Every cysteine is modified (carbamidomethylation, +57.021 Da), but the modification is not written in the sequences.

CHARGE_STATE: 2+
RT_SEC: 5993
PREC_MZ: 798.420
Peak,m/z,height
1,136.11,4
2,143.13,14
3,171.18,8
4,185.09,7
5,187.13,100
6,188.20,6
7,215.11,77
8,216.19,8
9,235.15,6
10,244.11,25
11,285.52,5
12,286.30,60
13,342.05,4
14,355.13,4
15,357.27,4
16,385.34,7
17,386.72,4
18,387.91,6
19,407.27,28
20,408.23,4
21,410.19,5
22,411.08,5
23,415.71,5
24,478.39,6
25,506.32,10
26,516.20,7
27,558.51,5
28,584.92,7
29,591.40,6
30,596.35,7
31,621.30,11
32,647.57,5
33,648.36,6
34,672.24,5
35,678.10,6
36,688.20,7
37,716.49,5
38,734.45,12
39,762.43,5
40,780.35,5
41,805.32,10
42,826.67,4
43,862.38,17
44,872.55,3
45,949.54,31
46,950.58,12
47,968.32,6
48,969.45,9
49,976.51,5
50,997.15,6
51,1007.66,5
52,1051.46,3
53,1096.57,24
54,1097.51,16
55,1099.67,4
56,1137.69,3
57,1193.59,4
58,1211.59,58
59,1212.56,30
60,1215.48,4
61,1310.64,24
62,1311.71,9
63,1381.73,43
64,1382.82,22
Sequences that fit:
* TIAVDFSQIDVYPK (prob. 0.99)
Cleavages seen: 10 of 13; Protein match: Very-long-chain 3-oxoacyl-CoA reductase-A (hsd17b12a, Q6P3L6); Protein positions: 110-123; Precursor neutral mass: 1594.825 Da
Ion assignments: y2 = 244.11 | y3 = 407.27 | y4 = 506.32 | y5 = 621.30 | y6 = 734.45 | y8 = 949.54 | y9 = 1096.57 | y10 = 1211.59 | y11 = 1310.64 | y12 = 1381.73 | b2 = 215.11 | b3 = 286.30 | b4 = 385.34 | y10-H2O = 1193.59 | a2 = 187.13 | a4 = 357.27 | y7 or b8 = 862.38 | immonium Y = 136.11 | y3 iso1 = 408.23 | y8 iso1 = 950.58 | y9 iso1 = 1097.51 | y10 iso1 = 1212.56 | y11 iso1 = 1311.71 | y12 iso1 = 1382.82

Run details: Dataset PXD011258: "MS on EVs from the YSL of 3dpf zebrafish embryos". Sample species: Danio rerio. The sample: material: extracellular vesicles. The digest was prepared with trypsin. Spectra were recorded on LTQ Orbitrap using HCD fragmentation. Fragment m/z values are accurate only to about 0.5.